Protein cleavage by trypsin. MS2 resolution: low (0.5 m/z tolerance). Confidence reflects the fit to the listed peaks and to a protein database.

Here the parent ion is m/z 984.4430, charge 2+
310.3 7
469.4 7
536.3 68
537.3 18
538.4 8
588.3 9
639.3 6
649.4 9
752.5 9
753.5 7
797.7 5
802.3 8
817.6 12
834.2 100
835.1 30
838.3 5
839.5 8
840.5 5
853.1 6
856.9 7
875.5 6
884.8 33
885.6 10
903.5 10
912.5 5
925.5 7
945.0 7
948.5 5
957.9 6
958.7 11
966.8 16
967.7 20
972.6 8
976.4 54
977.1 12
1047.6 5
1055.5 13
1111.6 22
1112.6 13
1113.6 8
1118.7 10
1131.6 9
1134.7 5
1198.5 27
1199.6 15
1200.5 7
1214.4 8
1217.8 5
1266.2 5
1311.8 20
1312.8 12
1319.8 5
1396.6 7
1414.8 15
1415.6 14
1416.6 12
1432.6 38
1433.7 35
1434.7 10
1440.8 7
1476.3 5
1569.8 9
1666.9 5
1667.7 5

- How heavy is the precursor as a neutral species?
  M = (m/z − 1.00728) × 2 = 1966.871 Da.

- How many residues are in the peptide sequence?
  It contains 17 residues.

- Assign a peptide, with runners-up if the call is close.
  EATPEELSGEM[Oxidation]ELPEYK
How sure: 0.99
Other possibilities: none

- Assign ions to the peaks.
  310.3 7 y2
469.4 7 n/a
536.3 68 y4
537.3 18 y4 13C
538.4 8 n/a
588.3 9 n/a
639.3 6 b6-H2O
649.4 9 y5
752.5 9 b7-H2O
753.5 7 n/a
797.7 5 n/a
802.3 8 n/a
817.6 12 n/a
834.2 100 y14^2
835.1 30 n/a
838.3 5 n/a
839.5 8 b8-H2O
840.5 5 b8-H2O 13C
853.1 6 n/a
856.9 7 n/a
875.5 6 y15-H2O^2
884.8 33 y15^2
885.6 10 n/a
903.5 10 n/a
912.5 5 n/a
925.5 7 y7
945.0 7 n/a
948.5 5 n/a
957.9 6 n/a
958.7 11 n/a
966.8 16 n/a
967.7 20 n/a
972.6 8 n/a
976.4 54 precursor-NH3^2
977.1 12 n/a
1047.6 5 n/a
1055.5 13 n/a
1111.6 22 y9
1112.6 13 y9 13C
1113.6 8 n/a
1118.7 10 n/a
1131.6 9 n/a
1134.7 5 n/a
1198.5 27 y10
1199.6 15 y10 13C
1200.5 7 n/a
1214.4 8 n/a
1217.8 5 n/a
1266.2 5 n/a
1311.8 20 y11
1312.8 12 y11 13C
1319.8 5 b12
1396.6 7 n/a
1414.8 15 b13-H2O
1415.6 14 b13-H2O 13C
1416.6 12 n/a
1432.6 38 b13
1433.7 35 b13 13C
1434.7 10 n/a
1440.8 7 y12
1476.3 5 n/a
1569.8 9 y13
1666.9 5 y14
1667.7 5 n/a

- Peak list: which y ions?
  y2, y4, y5, y7, y9, y10, y11, y12, y13, y14 and y15.

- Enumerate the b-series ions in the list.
  b12 and b13.